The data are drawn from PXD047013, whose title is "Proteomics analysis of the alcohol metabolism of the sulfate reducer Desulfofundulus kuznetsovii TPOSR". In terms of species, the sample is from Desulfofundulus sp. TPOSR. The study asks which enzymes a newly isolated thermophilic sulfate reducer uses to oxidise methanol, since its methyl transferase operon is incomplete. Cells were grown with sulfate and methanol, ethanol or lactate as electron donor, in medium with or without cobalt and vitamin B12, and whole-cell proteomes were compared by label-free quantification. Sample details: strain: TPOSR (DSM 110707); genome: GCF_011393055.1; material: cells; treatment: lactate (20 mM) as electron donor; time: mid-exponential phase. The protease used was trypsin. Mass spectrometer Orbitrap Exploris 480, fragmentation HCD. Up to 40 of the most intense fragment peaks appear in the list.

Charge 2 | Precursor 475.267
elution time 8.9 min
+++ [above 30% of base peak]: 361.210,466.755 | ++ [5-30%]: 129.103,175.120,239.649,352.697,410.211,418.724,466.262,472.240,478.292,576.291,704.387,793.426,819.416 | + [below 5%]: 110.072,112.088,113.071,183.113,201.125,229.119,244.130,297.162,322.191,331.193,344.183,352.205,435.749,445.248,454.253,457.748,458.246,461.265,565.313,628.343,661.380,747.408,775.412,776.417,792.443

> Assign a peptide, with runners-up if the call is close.
1. LDKDRFR [confident]

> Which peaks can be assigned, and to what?
- immonium R-17, 112.088
- y(1), 175.120
- a(2), 201.125
- b(2), 229.119
- int DK, 244.130
- y(4)^2+, 297.162
- y(2), 322.191
- y(5)-18^2+, 352.205
- y(5)-17^2+, 352.697
- y(5)^2+, 361.210
- y(6)-17^2+, 410.211
- y(6)^2+, 418.724
- y(3)-17, 461.265
- parent-18^2+, 466.262
- parent-17^2+, 466.755
- b(4), 472.240
- y(3), 478.292
- y(4)-17, 576.291
- b(5), 628.343
- y(5)-17, 704.387
- b(6), 775.412
- y(6)-17, 819.416

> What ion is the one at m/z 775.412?
For m/z 775.412, the assignment is b(6): the first 6 residues (LDKDRF), charge 1+.